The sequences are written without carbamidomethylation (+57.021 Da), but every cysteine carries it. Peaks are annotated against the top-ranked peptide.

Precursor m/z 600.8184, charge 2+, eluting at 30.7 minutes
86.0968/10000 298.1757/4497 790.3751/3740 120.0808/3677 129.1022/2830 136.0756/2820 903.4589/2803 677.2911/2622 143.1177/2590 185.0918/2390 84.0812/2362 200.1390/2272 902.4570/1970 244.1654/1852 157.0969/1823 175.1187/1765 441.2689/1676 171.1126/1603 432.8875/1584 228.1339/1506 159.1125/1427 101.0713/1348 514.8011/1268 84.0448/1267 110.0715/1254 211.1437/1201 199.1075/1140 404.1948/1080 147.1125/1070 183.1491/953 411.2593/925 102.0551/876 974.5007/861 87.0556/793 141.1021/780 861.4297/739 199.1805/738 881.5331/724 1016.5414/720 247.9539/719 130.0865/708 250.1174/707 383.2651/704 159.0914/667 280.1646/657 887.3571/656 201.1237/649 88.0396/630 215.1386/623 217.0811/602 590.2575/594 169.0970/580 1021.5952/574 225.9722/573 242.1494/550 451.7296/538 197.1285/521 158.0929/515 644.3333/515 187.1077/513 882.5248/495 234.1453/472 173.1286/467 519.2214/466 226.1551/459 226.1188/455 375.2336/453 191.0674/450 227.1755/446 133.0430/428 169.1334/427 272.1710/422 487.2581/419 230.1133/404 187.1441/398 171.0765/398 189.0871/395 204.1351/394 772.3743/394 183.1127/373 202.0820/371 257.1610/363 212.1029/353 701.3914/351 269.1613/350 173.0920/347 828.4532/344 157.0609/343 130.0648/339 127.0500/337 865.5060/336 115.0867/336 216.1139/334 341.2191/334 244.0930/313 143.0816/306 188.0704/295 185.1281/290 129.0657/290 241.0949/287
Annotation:
84.0812 → immonium K-NH3
86.0968 → immonium L/I
88.0396 → immonium D
129.1022 → y1-H2O
130.0865 → y1-NH3
133.0430 → immonium C(cam)
147.1125 → y1
157.0969 → a2
185.0918 → b2
226.1551 → y2-H2O
244.1654 → y2
280.1646 → b3-H2O
298.1757 → b3
383.2651 → a4
404.1948 → y3
411.2593 → b4
519.2214 → y4
590.2575 → y5
677.2911 → y6
790.3751 → y7
903.4589 → y8
1016.5414 → y9
Proposed peptide: SPLILSADCPK
Confidence in the match: 99%
Modifications: only the fixed ones
Formula: C52H89N13O17S
Monoisotopic mass: 1199.6220 Da
Matched intensity: 42%
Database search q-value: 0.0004
Source protein: Xaa-Pro aminopeptidase 3 (XPNPEP3, Q9NQH7)
Position in protein: 484-494
Organism: Homo sapiens
Precursor neutral mass: 1199.622 Da
Order not shown by the fragments: S1-P2

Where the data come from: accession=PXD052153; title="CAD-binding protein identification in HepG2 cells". Sample origin: Homo sapiens. Conditions of this sample: strain: HepG2; material: cell lysate; genotype: stable expression of FLAG-tagged CAD; treatment: pull-down with bait FLAG-CAD; extract: anti-FLAG M2 affinity purification, on-bead tryptic digest. Digestion enzyme: trypsin. The mass spectrometer used was Q Exactive, with HCD as the fragmentation method.